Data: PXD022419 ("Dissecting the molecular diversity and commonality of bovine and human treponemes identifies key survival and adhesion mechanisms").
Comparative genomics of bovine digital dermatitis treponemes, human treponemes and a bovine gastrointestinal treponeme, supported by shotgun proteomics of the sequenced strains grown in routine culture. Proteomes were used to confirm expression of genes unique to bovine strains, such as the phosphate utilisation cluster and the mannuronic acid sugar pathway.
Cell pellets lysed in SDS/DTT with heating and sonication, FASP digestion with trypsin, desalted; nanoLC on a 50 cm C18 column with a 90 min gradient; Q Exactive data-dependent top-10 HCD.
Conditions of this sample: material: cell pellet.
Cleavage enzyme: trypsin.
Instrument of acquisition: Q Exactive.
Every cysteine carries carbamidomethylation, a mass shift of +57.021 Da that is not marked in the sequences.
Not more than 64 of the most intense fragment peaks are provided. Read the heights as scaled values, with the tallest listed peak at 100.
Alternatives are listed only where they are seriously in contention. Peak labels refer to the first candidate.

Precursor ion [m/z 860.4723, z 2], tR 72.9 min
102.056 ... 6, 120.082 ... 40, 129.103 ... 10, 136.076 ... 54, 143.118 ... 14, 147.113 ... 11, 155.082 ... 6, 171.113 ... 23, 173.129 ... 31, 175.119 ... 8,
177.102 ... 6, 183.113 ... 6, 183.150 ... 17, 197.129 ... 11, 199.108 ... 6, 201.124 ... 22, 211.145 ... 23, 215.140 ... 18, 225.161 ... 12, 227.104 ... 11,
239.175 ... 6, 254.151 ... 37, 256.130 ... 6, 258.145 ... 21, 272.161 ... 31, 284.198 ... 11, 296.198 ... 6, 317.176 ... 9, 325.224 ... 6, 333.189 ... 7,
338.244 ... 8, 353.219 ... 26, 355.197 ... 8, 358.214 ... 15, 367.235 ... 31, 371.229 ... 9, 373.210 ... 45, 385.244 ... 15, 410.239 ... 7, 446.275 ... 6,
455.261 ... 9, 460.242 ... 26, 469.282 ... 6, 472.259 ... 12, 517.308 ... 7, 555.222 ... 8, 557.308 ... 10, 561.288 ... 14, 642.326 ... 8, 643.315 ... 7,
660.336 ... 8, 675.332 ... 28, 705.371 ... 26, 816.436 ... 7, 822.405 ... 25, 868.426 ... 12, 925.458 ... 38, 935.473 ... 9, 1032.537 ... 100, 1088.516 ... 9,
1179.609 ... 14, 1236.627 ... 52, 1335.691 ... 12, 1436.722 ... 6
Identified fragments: 147.11 y_1+ +K, 373.21 y_3+ +PE, 460.24 y_4+ +S, 561.29 y_5+ +T, 675.33 y_6+ +N, 822.41 y_7+ +F, 935.47 y_8+ +L, 1032.54 y_9+ +P, 1179.61 y_10+ +F, 1236.63 y_11+ +G, 1335.69 y_12+ +V, 171.11 b_2+ +LG, 284.20 b_3+ +I, 385.24 b_4+ +T, 129.10 y_1-H2O+, 258.15 y_2-H2O+, 355.20 y_3-H2O+, 367.24 b_4-H2O+, 143.12 a_2+, 173.13 internal-TV-CO, 183.11 internal-TV-H2O, 183.15 internal-PL-CO, 197.13 internal-IT-H2O, 199.11 internal-PE-CO, 201.12 internal-TV, 211.15 internal-PL, 215.14 internal-IT, 227.10 internal-PE, 254.15 internal-GIT-H2O, 272.16 internal-GIT, 358.21 internal-FPL, 371.23 internal-GITV, 472.26 internal-PLFN, 660.34 internal-PLFNTS, 102.06 imm(E), 120.08 imm(F)
Shortlist:
1. LGITVGFPLFNTSPEK	confident
PTMs: none | Chemical formula: C81H126N18O23 | Monoisotopic mass: 1718.9243 Da | Precursor error: +3.3 ppm | Share of listed intensity explained: 70% | Bonds covered: 13 of 15 | Residues whose order the peaks leave open: L1-G2, P14-E15
Likely co-fragmented peptide: GPTWASSLFEDNANYGYGMALGTR, 3+, precursor 860.06. Ions: 155.08 b_2+, 175.12 y_1+, 256.13 b_3+, 333.19 y_3+, 446.28 y_4+, 517.31 y_5+, 705.37 y_7+, 925.46 y_9+, 1088.52 y_10+